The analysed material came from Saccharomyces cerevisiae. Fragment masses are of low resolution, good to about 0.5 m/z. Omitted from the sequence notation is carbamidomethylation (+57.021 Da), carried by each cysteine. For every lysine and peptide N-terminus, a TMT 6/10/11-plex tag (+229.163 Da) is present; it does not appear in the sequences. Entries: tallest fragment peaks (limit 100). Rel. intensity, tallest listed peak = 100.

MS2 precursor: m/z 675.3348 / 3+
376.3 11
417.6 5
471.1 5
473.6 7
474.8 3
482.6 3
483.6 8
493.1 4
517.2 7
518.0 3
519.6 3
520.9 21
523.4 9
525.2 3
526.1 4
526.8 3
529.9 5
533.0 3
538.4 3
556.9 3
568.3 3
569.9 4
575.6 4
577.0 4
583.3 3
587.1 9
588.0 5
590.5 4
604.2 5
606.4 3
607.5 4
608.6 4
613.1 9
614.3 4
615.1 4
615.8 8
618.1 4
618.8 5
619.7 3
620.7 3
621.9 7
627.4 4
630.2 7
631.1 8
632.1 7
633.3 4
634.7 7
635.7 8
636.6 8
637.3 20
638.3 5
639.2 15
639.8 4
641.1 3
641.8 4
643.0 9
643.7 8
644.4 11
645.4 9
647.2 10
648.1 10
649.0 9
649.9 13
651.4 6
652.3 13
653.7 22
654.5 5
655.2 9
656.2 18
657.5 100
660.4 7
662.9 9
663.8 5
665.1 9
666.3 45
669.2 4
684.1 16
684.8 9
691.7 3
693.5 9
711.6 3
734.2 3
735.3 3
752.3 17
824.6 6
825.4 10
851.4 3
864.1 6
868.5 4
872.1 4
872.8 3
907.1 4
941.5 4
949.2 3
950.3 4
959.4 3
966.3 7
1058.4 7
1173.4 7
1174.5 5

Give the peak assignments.
376.3 is y1 +K; 523.4 is y2 +M[Oxidation]; 637.3 is y3 +N; 752.3 is y4 +D; 851.4 is y5 +V; 517.2 is b3 +TGE; 959.4 is b7; 1058.4 is b8 +V; 587.1 is b9(2+) +D; 520.9 is b8-H2O(2+); 518.0 is b3 M+1; 638.3 is y3 M+1

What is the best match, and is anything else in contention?
TGEPEESVDVDNM[Oxidation]K
Reliability: confident, 99%

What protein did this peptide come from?
Guanine nucleotide exchange factor subunit RGP1 (RGP1, P16664), residues 96 to 109.

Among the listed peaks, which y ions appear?
y1, y2, y3, y4 and y5.